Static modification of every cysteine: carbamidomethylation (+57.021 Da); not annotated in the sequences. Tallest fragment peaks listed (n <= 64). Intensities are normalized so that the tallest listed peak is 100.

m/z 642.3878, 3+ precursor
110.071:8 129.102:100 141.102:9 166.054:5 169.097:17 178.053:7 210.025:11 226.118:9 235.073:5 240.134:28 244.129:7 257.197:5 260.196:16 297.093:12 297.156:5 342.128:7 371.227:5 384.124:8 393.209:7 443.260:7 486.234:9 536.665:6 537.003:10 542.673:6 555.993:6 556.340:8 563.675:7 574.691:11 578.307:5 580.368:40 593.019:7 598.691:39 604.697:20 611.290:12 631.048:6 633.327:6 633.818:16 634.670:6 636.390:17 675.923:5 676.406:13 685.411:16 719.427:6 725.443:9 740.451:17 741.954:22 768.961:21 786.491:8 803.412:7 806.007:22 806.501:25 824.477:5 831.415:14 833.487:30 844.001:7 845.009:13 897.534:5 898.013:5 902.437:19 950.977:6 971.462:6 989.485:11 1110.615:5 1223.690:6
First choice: ADKKISPKRDKGLVEKL
Estimated probability: 0.90
Modifications: none | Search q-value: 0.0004 | Source protein: Trifunctional enzyme subunit alpha, mitochondrial (HADHA, P40939) | Location: 252-268 | Order not fixed by the main ion series: A1-D2, S6-L13
What each peak is: 260.196 = y2, 297.156 = b3-H2O, 371.227 = y3-H2O, 443.260 = b4, 556.340 = b5, 580.368 = y15 3+, 636.390 = precursor-H2O 3+, 676.406 = y12-H2O 2+, 685.411 = y12 2+, 719.427 = b13 2+, 741.954 = y13 2+, 768.961 = b14 2+, 806.007 = y14 2+, 824.477 = b15-H2O 2+, 833.487 = b15 2+, 897.534 = b16 2+

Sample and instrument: Species of origin: Homo sapiens. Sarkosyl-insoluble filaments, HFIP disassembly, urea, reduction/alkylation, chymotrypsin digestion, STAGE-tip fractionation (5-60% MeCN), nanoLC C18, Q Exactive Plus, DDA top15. Sample conditions: material: prefrontal cortex, sarkosyl-insoluble filament extract; clinical group: FTLD-TDP type C; extract: sarkosyl-insoluble, chymotrypsin digest; fraction: 3. Proteins were cut into peptides with chymotrypsin. The fragmentation method was HCD, and the measurements were made on Q Exactive Plus.